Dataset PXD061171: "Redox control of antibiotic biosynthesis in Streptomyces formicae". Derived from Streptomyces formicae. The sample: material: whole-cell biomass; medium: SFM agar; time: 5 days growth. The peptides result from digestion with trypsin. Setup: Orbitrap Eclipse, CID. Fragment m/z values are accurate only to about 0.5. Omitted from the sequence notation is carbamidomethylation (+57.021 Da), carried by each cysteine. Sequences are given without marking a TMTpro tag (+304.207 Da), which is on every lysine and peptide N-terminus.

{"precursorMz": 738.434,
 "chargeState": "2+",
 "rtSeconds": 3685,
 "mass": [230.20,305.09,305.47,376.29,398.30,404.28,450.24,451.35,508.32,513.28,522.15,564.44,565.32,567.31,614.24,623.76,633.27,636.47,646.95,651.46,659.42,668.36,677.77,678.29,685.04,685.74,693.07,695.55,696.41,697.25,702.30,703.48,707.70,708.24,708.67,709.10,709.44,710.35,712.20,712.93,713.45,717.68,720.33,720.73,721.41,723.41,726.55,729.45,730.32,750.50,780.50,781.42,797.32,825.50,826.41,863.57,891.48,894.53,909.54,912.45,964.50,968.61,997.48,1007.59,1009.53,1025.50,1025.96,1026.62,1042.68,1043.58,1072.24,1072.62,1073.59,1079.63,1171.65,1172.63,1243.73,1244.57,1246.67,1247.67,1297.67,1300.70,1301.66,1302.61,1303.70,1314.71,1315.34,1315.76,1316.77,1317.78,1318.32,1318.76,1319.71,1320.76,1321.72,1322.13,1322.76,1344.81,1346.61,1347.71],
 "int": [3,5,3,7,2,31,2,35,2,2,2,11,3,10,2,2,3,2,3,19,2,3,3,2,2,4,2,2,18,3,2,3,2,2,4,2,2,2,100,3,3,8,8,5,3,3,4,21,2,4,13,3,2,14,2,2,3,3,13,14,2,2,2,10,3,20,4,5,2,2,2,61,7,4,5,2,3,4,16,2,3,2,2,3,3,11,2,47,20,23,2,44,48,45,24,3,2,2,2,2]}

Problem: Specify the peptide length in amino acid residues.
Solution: It has 7 residues.

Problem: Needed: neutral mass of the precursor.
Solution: That works out to 1474.853 Da: (m/z − 1.00728) × 2.

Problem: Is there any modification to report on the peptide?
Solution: The answer is no.

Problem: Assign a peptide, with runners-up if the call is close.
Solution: VYEESIK, 99%

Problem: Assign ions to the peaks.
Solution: 376.29 (a1+), 404.28 (b1+), 451.35 (y1+), 564.44 (y2+), 565.32 (y2+ isotope), 567.31 (b2+), 651.46 (y3+), 668.36 (a3+), 696.41 (b3+), 697.25 (b3+ isotope), 729.45 (precursor-H2O++), 780.50 (y4+), 781.42 (y4+ isotope), 825.50 (b4+), 826.41 (b4+ isotope), 891.48 (y5-H2O+), 894.53 (b5-H2O+), 909.54 (y5+), 912.45 (b5+), 1007.59 (b6-H2O+), 1025.50 (b6+), 1072.62 (y6+), 1073.59 (y6+ isotope)

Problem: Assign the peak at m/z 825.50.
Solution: The m/z 825.50 peak is b4+, meaning the first 4 residues (VYEE), charge 1+.